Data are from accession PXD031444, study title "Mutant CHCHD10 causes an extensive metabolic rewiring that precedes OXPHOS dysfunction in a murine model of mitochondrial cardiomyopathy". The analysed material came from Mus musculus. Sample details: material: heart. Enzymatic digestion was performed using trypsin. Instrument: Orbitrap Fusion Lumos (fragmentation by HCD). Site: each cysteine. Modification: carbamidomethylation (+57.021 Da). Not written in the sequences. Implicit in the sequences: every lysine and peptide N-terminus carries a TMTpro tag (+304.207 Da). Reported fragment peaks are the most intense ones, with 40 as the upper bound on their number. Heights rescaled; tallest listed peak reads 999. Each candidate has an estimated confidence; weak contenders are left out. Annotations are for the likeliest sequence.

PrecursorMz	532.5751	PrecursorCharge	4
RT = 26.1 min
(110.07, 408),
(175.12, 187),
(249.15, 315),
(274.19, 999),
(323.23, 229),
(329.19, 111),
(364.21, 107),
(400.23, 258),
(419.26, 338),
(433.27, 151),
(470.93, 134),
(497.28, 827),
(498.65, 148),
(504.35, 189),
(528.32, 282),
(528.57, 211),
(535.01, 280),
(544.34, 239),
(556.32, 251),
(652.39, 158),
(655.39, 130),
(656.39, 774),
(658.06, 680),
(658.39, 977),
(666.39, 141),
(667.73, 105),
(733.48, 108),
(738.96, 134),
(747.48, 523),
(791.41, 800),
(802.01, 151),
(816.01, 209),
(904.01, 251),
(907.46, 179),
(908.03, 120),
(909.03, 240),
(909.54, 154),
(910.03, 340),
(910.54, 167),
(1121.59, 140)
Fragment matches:
- 175.12: y1 +R
- 329.19: y3 +GP
- 400.23: y4 +A
- 497.28: y5 +P
- 249.15: y5^2
- 1121.59: y10
- 747.48: b7^2
- 498.65: b7^3
- 816.01: b8^2 +H
- 544.34: b8^3
- 738.96: b7-NH3^2
- 528.32: parent-NH3^4
- 110.07: imm H
- 528.57: parent-NH3^4 iso1
Candidate peptides:
1) KLRPLYNHPAGPR | 0.99
Mods: only the fixed ones | Formula: C85[13C]14H161N25[15N]4O22 | Theoretical neutral mass: 2126.2722 Da | Explained intensity: 33% | Backbone bonds with an ion: 6 of 12 | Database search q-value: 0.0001 | Protein: Mitochondrial pyruvate carrier 2 (Mpc2, Q9D023) | Protein positions: 27-39 | Species: Mus musculus | Neutral mass: 2126.271 Da | Residues the ladder does not order: K1-R3, P4-N7, G11-P12